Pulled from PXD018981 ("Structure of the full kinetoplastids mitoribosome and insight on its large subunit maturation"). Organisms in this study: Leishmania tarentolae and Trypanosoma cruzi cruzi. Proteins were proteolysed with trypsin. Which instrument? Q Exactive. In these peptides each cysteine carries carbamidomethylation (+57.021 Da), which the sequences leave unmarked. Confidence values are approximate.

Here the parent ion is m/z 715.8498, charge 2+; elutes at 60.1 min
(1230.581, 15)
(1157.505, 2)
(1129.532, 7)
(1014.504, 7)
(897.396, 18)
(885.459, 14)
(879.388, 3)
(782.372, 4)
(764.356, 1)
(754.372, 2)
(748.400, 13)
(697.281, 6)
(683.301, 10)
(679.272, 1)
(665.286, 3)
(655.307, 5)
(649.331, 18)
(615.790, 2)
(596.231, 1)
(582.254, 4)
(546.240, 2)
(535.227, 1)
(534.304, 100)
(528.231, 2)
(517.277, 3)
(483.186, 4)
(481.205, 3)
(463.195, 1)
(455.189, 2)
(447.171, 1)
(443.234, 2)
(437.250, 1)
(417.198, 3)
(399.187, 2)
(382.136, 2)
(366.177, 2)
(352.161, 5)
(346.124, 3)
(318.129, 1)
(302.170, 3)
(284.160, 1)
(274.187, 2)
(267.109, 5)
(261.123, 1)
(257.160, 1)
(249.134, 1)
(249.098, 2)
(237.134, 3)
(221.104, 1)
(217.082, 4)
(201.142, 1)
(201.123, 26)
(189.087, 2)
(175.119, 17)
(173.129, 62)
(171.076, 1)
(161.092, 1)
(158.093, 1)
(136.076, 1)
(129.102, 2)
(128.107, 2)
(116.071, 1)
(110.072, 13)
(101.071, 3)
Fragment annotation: 175.119 -> y1 +R, 274.187 -> y2 +V, 437.250 -> y3 +Y, 534.304 -> y4 +P, 649.331 -> y5 +D, 748.400 -> y6 +V, 885.459 -> y7 +H, 443.234 -> y7 2+, 1014.504 -> y8 +E, 1129.532 -> y9 +D, 1230.581 -> y10 +T, 615.790 -> y10 2+, 201.123 -> b2 +TV, 302.170 -> b3 +T, 417.198 -> b4 +D, 546.240 -> b5 +E, 683.301 -> b6 +H, 782.372 -> b7 +V, 897.396 -> b8 +D, 1157.505 -> b10 +PY, 158.093 -> y1-NH3, 257.160 -> y2-NH3, 517.277 -> y4-NH3, 284.160 -> b3-H2O, 399.187 -> b4-H2O, 528.231 -> b5-H2O, 665.286 -> b6-H2O, 764.356 -> b7-H2O, 879.388 -> b8-H2O, 173.129 -> a2, 655.307 -> a6, 754.372 -> a7, 189.087 -> internal-TD-CO, 217.082 -> internal-TD, 237.134 -> internal-HV, 249.098 -> internal-EH-H2O, 261.123 -> internal-PY, 267.109 -> internal-EH, 346.124 -> internal-TDE, 352.161 -> internal-HVD, 366.177 -> internal-EHV, 382.136 -> internal-DEH, 481.205 -> internal-DEHV, 483.186 -> internal-TDEH, 110.072 -> imm H, 136.076 -> imm Y
Ranked matches: {"TVTDEHVDPYVR": 0.99}
Elemental formula: C62H95N17O22 | Error: +0.9 ppm | Explained intensity: 92% | Cleavages seen: 10 of 11 | Taxon: Leishmania tarentolae | Measured neutral mass: 1429.685 Da